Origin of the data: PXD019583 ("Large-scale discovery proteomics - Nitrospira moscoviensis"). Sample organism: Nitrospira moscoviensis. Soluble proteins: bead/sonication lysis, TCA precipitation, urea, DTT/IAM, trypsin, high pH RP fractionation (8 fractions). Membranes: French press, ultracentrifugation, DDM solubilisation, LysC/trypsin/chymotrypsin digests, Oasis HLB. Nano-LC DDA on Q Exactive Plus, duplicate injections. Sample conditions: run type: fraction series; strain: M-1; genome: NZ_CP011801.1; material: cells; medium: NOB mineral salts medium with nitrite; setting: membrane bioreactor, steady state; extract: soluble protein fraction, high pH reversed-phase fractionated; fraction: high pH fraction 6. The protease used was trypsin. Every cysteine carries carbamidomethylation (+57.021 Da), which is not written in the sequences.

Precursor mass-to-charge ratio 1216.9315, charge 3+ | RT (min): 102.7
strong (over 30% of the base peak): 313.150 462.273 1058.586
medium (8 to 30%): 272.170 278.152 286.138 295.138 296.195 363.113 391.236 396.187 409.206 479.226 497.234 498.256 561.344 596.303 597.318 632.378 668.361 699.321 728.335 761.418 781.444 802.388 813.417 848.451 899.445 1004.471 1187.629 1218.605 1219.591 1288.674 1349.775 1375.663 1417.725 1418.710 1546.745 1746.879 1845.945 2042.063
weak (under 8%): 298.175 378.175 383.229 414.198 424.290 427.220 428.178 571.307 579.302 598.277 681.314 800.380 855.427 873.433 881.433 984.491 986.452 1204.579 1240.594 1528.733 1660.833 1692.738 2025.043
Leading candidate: GLDPNTTTVMACMSKPVVSIEETEPLSEAVALMK (0.99)
Modifications: only the fixed ones
Theoretical neutral mass: 3647.7806 Da
Error: -2.2 ppm
Explained intensity: 71%
Backbone bonds with an ion: 21 of 33
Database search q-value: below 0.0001
Protein: CBS domain-containing protein (NITMOv2_1283, A0A0K2G9R5)
Organism: Nitrospira moscoviensis
Precursor neutral mass: 3647.773 Da
Stretches of unproven order: G1-D3, P4-N5, M10-K15, P16-V17, S19-I20, P25-L26, M33-K34
Matched peaks:
| m/z | ion |
|---|---|
| 1058.586 | y10 |
| 313.150 | internal PNT |
| 462.273 | y4 |
| 1546.745 | y14 |
| 1288.674 | y12 |
| 2042.063 | y19 |
| 498.256 | internal PLSEA |
| 1746.879 | y16 |
| 1417.725 | y13 |
| 597.318 | internal PLSEAV |
| 1187.629 | y11 |
| 632.378 | y6 |
| 848.451 | y8 |
| 286.138 | b3 |
| 278.152 | y2 |
| 295.138 | internal PNT-18 |
| 363.113 | internal MAC |
| 497.234 | b5 |
| 561.344 | y5 |
| 296.195 | internal PVV |
| 391.236 | y3 |
| 479.226 | b5-18 |
| 699.321 | b7 |
| 899.445 | b9 |
| 1375.663 | y25^2+ |
| 761.418 | y7 |
| 1845.945 | y17 |
| 414.198 | internal PNTT |
| 383.229 | internal PVVS |
| 681.314 | b7-18 |
| 428.178 | internal DPNT |
| 598.277 | b6 |
| 427.220 | internal EPLS |
| 298.175 | internal PLS |
| 800.380 | b8 |
| 881.433 | b9-18 |
| 2025.043 | y19-17 |
| 424.290 | internal KPVV |